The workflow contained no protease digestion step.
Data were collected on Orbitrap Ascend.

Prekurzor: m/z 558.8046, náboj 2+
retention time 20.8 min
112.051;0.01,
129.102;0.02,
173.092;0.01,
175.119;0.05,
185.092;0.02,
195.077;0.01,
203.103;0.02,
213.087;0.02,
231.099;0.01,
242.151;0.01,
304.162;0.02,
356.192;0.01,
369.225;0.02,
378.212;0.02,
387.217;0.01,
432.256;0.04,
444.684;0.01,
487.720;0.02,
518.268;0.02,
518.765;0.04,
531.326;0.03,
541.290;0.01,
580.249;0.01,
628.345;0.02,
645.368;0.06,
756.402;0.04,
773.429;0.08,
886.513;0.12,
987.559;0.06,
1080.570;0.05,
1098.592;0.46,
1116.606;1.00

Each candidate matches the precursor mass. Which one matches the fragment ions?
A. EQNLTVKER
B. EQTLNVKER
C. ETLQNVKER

ETLQNVKER (C). Matching the b and y ions to the spectrum gives 5 for A, 6 for B and 10 for C.

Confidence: 99%
Peaks accounted for:
1116.606: p+
886.513: y_7+
773.429: y_6+
645.368: y_5+
987.559: y_8+
175.119: y_1+
432.256: y_3+
756.402: y_6-NH3+
531.326: y_4+
304.162: y_2+
628.345: y_5-NH3+
203.103: a_2+
213.087: b_2-H2O+
378.212: y_6-H2O++
387.217: y_6++
231.099: b_2+
356.192: int LQN